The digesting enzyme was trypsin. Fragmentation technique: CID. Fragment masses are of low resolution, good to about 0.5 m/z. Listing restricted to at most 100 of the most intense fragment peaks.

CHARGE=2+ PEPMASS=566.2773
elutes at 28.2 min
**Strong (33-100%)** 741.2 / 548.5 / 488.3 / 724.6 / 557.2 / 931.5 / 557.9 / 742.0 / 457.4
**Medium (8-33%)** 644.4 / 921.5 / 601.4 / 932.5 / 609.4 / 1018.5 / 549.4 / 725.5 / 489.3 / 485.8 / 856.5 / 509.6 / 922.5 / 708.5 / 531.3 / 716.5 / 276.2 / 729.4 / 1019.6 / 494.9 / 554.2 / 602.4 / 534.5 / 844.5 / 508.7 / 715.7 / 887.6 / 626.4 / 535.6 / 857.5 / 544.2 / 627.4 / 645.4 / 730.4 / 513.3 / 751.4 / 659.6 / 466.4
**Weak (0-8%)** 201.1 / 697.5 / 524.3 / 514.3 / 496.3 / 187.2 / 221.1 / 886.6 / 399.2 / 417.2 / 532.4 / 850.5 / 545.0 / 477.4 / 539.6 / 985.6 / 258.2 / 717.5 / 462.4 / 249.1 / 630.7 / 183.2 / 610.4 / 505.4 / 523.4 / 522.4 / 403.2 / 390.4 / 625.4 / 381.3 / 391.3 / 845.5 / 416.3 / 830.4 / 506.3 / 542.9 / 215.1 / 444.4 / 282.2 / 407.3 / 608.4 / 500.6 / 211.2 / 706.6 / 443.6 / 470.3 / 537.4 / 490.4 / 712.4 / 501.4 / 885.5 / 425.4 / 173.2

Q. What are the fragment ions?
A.
y2	276.2
y3	391.3
y4	488.3
y5	601.4
y6	729.4
y7	844.5
y8	931.5
y8^2+	466.4
y9	1018.5
b2	201.1
b4	403.2
b5	531.3
b6	644.4
b8	856.5
b9	985.6
y2-H2O	258.2
y4-H2O	470.3
y6-NH3	712.4
y8-H2O^2+	457.4
b2-H2O	183.2
b5-H2O	513.3
b6-H2O	626.4
a2	173.2
p-H2O^2+	557.2
y4 iso1	489.3
b5 iso1	532.4
y5 iso1	602.4
b6 iso1	645.4
y7 iso1	845.5
b8 iso1	857.5
y8 iso1	932.5
y9 iso1	1019.6

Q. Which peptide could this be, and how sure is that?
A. ISSDQLPDEK
P(correct): 99%
Alternatives: n/a

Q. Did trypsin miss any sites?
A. The peptide contains none.

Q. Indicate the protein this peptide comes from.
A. Signal recognition particle protein (ffh, A0A1M5TCE0, Butyrivibrio fibrisolvens), residues 363 to 372.

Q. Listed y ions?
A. y2, y3, y4, y5, y6, y7, y8 and y9.

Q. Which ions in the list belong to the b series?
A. b2, b4, b5, b6, b8 and b9.